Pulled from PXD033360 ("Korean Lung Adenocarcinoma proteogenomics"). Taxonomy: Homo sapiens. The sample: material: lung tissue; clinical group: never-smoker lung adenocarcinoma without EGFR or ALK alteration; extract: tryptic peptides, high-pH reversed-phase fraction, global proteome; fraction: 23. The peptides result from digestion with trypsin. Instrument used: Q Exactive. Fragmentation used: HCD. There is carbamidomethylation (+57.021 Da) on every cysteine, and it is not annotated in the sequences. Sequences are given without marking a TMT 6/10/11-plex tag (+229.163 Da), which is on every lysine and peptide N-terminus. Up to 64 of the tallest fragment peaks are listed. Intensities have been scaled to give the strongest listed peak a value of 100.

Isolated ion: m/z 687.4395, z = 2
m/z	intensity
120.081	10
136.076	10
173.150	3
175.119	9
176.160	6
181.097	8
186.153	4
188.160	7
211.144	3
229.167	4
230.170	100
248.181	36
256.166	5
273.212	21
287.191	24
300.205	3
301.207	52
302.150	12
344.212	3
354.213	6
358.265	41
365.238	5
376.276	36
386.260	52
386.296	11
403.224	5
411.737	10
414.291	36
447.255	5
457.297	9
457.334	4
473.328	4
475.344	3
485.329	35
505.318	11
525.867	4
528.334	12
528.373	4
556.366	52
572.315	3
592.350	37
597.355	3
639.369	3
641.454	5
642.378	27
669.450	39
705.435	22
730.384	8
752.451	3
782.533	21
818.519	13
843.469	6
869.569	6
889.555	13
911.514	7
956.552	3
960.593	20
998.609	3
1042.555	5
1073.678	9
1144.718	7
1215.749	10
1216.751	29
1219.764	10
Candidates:
1) AIAALISEK [secure, 99%]
Calculated mass: 1372.8695 Da; Backbone bonds with an ion: 8 of 8; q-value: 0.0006; Neutral mass: 1372.864 Da; Order taken from the database: none
Peak labels: 230.170: cleaved tag, 256.166: IAA internal, 273.212: a1, 301.207: b1, 344.212: y4-H2O²⁺, 358.265: y1-H2O, 376.276: y1, 386.296: a2, 414.291: b2, 457.334: a3, 485.329: b3, 505.318: y2, 528.334: y8-H2O²⁺, 528.373: a4, 556.366: b4, 592.350: y3, 641.454: a5, 669.450: b5, 705.435: y4, 782.533: b6, 818.519: y5, 869.569: b7, 889.555: y6, 960.593: y7, 998.609: b8, 1073.678: y8